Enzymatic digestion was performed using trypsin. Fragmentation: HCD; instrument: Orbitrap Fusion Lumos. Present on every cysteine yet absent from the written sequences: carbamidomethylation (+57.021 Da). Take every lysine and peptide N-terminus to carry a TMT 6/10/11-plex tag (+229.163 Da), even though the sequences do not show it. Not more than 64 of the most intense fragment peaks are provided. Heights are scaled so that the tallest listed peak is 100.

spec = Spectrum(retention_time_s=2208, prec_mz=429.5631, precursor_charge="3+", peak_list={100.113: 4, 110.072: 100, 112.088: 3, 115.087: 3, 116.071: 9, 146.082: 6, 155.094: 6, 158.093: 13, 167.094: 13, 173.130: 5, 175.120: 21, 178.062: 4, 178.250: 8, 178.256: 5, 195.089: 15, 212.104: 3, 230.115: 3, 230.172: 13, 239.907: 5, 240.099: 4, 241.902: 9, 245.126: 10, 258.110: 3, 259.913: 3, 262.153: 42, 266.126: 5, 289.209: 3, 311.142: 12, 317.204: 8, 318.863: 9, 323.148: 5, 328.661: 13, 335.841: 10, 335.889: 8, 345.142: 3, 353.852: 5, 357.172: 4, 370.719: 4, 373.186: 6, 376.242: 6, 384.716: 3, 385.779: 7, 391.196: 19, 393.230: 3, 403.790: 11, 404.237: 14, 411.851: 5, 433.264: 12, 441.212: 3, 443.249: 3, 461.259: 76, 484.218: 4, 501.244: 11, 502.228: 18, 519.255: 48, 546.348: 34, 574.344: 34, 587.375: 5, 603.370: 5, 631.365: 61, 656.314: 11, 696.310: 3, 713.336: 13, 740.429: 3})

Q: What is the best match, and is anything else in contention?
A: {"SSGLGHQESR": "confident"}

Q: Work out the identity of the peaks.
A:
175.120,y1 +R
262.153,y2 +S
391.196,y3 +E
519.255,y4 +Q
656.314,y5 +H
328.661,y5²⁺
713.336,y6 +G
357.172,y6²⁺
317.204,b1 +S
404.237,b2 +S
461.259,b3 +G
574.344,b4 +L
631.365,b5 +G
384.716,b6²⁺ +H
158.093,y1-NH3
245.126,y2-NH3
373.186,y3-H2O
501.244,y4-H2O
502.228,y4-NH3
696.310,y6-NH3
443.249,b3-H2O
289.209,a1
376.242,a2
433.264,a3
546.348,a4
603.370,a5
167.094,int(GH-CO)
195.089,int(GH)
230.115,int(QE-CO)
240.099,int(QE-H2O)
258.110,int(QE)
266.126,int(HQ)
323.148,int(GHQ)
345.142,int(QES)
110.072,imm(H)
112.088,imm(R-NH3)
230.172,whole tag

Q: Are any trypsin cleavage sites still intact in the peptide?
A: There are none.

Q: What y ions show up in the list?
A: y1, y2, y3, y4, y5 and y6.